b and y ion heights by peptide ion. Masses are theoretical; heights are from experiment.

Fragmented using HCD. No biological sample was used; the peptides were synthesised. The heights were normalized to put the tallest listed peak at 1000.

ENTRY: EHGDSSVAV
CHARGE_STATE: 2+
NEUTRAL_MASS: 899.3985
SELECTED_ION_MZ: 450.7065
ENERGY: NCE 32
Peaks
118.086/1000 (y(1)), 189.123/940 (y(2)), 267.109/370 (b(2)), 324.130/70 (b(3)), 439.157/120 (b(4)), 526.189/190 (b(5)), 613.221/650 (b(6)), 712.290/580 (b(7)), 783.327/320 (b(8))
$$$$

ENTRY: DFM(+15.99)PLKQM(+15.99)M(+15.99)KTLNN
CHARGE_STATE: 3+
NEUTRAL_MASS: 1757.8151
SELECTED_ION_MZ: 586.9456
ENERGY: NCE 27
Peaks
133.061/140 (y(1)), 247.104/40 (y(2)), 263.103/110 (b(2)), 410.138/170 (b(3)), 570.281/70 (y(9)++), 626.823/40 (y(10)++), 675.349/1000 (y(11)++), 748.867/190 (y(12)++), 813.888/30 (b(13)++)
$$$$

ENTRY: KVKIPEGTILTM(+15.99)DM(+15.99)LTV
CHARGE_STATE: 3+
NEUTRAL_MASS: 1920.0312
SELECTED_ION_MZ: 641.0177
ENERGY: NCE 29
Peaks
118.086/310 (y(1)), 219.134/1000 (y(2)), 228.171/60 (b(2)), 332.218/30 (y(3)), 348.226/40 (b(6)++), 356.266/30 (b(3)), 376.737/20 (b(7)++), 427.261/220 (b(8)++), 469.350/260 (b(4)), 483.803/430 (b(9)++)
540.345/280 (b(10)++), 590.869/140 (b(11)++), 664.386/80 (b(12)++), 695.445/50 (b(6)), 721.900/740 (b(13)++), 752.466/30 (b(7)), 795.417/630 (b(14)++), 851.960/260 (b(15)++), 853.514/160 (b(8)), 902.483/80 (b(16)++)
966.598/130 (b(9)), 1079.682/60 (b(10))
$$$$

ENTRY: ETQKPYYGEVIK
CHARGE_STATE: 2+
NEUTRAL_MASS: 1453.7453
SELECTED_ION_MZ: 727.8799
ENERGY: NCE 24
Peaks
147.113/100 (y(1)), 231.098/20 (b(2)), 260.197/120 (y(2)), 359.156/100 (b(3)), 359.265/50 (y(3)), 487.251/60 (b(4)), 545.329/50 (y(5)), 584.304/20 (b(5)), 598.285/50 (b(10)++), 612.835/80 (y(10)++)
663.359/130 (y(11)++), 708.393/40 (y(6)), 747.367/10 (b(6)), 871.456/30 (y(7)), 910.430/20 (b(7)), 968.509/1000 (y(8)), 1096.604/110 (y(9)), 1195.563/90 (b(10)), 1224.662/10 (y(10)), 1308.647/70 (b(11))
$$$$

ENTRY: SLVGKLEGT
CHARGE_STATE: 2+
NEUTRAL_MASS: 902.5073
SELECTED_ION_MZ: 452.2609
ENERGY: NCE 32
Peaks
120.066/140 (y(1)), 177.087/70 (y(2)), 201.123/1000 (b(2)), 300.192/40 (b(3)), 306.130/30 (y(3)), 352.203/40 (y(7)++), 357.213/10 (b(4)), 419.214/90 (y(4)), 547.309/150 (y(5)), 598.392/30 (b(6))
604.330/920 (y(6)), 703.398/930 (y(7)), 727.435/30 (b(7)), 784.456/10 (b(8))
$$$$

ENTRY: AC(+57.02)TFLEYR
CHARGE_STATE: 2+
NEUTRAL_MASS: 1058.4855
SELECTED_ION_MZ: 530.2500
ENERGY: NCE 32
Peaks
175.119/80 (y(1)), 232.075/220 (b(2)), 333.123/40 (b(3)), 338.182/280 (y(2)), 364.192/40 (y(5)++), 467.225/220 (y(3)), 494.731/20 (y(7)++), 580.309/390 (y(4)), 727.377/510 (y(5)), 828.425/1000 (y(6))
988.456/30 (y(7))
$$$$